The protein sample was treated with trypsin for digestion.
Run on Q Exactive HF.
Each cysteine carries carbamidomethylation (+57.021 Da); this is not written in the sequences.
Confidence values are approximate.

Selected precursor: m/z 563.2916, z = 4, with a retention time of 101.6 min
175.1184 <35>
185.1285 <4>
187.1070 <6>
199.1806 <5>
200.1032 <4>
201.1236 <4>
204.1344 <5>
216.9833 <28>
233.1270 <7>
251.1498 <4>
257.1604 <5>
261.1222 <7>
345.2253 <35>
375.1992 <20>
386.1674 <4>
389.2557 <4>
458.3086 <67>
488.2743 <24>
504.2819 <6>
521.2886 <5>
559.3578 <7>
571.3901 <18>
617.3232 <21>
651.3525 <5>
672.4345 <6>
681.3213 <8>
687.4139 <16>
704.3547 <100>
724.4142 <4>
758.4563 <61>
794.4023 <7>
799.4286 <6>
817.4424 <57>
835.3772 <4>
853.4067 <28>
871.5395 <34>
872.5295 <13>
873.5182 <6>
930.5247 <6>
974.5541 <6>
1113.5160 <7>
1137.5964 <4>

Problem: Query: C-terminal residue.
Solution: Arginine, symbol R.

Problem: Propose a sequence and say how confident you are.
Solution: KIFDFSDPYYTSNTLLAVR
Confidence in the match: near certain

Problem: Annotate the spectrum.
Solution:
175.1184  y1
257.1604  y2-NH3
345.2253  y3
389.2557  b3
458.3086  y4
504.2819  b4
571.3901  y5
651.3525  b5
672.4345  y6
853.4067  b7
873.5182  y8
974.5541  y9
1113.5160  b9
Apparently also in the isolation window: KFLVAQALLSELAER [z=3] - y3 375.1992, b5 559.3578, y5 617.3232, b6 687.4139, y6 704.3547, b7 758.4563, y7 817.4424, b8 871.5395, y8 930.5247